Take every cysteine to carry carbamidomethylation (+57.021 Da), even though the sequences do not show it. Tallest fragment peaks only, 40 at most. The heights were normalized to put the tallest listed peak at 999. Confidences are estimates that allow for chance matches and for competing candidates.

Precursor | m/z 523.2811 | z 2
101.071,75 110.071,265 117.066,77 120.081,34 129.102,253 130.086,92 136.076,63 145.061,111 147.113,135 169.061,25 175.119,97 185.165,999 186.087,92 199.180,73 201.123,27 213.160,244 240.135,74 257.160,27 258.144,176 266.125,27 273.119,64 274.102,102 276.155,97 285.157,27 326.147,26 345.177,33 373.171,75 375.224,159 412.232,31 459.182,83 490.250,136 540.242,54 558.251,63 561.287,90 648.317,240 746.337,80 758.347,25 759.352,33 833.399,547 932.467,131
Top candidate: IVGQSADVEK
Estimated confidence: very high
Precursor error: +2.4 ppm; Explained intensity: 74%; Backbone bonds with an ion: 8 of 9; Protein's organism: Neurospora crassa; Precursor neutral mass: 1044.548 Da
Peak identities: 147.113: y1 | 276.155: y2 | 375.224: y3 | 490.250: y4 | 561.287: y5 | 648.317: y6 | 833.399: y8 | 932.467: y9 | 213.160: b2 | 129.102: y1-H2O | 130.086: y1-NH3 | 258.144: y2-H2O | 759.352: y7-NH3 | 185.165: a2 | 186.087: int. GQ | 273.119: int. GQS | 274.102: int. SAD | 285.157: int. VGQ | 373.171: int. SADV | 101.071: Q immonium

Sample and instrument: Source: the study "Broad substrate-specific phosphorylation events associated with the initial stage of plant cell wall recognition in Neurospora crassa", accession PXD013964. Organism: Neurospora crassa. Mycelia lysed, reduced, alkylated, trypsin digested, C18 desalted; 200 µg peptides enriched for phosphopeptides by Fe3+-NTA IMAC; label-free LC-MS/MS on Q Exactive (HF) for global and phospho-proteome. Digest: trypsin.